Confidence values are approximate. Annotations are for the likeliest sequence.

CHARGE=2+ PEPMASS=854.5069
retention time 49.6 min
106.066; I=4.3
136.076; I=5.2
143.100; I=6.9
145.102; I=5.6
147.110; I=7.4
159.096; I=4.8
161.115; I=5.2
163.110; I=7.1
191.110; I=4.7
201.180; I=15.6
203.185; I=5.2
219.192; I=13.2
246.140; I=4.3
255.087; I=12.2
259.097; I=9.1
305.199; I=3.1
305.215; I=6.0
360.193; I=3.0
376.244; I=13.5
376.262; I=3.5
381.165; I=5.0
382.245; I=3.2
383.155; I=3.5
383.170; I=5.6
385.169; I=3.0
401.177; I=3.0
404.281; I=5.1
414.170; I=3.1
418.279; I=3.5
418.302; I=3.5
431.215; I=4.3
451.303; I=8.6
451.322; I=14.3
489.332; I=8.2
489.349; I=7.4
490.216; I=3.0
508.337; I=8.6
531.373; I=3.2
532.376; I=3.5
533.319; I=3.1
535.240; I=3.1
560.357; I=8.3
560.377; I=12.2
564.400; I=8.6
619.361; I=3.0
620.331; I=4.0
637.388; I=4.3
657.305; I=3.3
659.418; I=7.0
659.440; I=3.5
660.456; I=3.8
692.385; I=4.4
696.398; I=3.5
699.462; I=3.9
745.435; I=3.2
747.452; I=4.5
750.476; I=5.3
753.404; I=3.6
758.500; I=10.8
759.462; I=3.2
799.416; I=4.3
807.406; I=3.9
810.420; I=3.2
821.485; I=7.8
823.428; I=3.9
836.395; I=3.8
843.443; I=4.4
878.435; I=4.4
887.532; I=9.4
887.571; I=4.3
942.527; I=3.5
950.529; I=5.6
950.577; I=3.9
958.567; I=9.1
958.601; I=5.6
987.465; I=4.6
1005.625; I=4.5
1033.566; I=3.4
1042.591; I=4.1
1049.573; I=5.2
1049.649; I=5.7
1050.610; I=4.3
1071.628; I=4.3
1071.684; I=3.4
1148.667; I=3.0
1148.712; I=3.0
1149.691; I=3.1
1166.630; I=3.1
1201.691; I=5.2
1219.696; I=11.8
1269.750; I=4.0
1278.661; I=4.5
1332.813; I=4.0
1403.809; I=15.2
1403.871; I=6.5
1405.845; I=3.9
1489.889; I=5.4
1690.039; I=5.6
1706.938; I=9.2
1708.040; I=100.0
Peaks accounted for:
* 451.32 = y1
* 508.34 = y2
* 637.39 = y3
* 750.48 = y4
* 950.53 = y6
* 1148.67 = y8
* 1219.70 = y9
* 1332.81 = y10
* 376.24 = b1
* 489.33 = b2
* 560.38 = b3
* 659.44 = b4
* 758.50 = b5
* 958.60 = b7
* 1071.68 = b8
* 619.36 = y3-H2O
* 1201.69 = y9-H2O
* 532.38 = a3
* 1708.04 = precursor
* 305.22 = whole tag
Best candidate: (itraq8)-ALAVVEALEGK(itraq8), fairly confident, 90%
Modifications: an iTRAQ 8-plex tag on the N-terminus and an iTRAQ 8-plex tag on K11 | Elemental formula: C63[13C]14H134N18[15N]2O22 | Monoisotopic mass: 1707.0392 Da | Neutral mass: 1706.999 Da

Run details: The material is from Arachis hypogaea. Sample conditions: run type: fraction series; material: shell; extract: high-pH reversed-phase peptide fraction; itraq channels: mixed treatment conditions. The digestion used trypsin. The data come from TripleTOF 5600.